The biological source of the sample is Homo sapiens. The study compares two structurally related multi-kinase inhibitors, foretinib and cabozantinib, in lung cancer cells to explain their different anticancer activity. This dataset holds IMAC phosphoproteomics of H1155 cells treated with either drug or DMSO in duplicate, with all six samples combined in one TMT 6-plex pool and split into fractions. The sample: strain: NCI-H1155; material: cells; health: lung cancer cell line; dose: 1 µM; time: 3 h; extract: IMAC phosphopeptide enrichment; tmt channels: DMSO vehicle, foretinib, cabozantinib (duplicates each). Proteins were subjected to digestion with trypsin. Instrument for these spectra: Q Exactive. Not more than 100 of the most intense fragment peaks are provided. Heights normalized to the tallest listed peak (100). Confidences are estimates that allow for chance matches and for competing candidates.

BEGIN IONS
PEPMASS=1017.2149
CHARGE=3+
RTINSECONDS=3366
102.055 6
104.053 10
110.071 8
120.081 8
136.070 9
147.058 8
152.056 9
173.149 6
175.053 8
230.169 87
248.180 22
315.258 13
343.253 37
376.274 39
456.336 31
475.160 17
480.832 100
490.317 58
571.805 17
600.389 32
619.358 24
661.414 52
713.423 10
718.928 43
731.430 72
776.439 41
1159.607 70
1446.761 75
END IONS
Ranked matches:
1) (+229.16)-LLGSMPENAQIDDDVFDK(+229.16)INK(+229.16) (0.99)
Modifications: a TMT 6/10/11-plex tag on the N-terminus, a TMT 6/10/11-plex tag on K18 and a TMT 6/10/11-plex tag on K21; Precursor error: -5.9 ppm; Matched intensity: 70%; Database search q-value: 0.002; Source protein: Condensin complex subunit 3 (NCAPG, Q9BPX3); Residues: 125-145; Precursor neutral mass: 3048.623 Da; Order taken from the database: G3-S4, P6-D12, V15-D17, K18-I19
Fragment ions:
y(1)+	376.274
y(2)+	490.317
y(4)++	480.832
y(7)++	661.414
y(8)++	718.928
y(9)++	776.439
b(1)+	343.253
b(2)+	456.336
b(4)+	600.389
b(5)+	731.430
b(5)-H2O+	713.423
a(1)+	315.258
immonium E	102.055
immonium M	104.053
immonium F	120.081
cleaved tag	230.169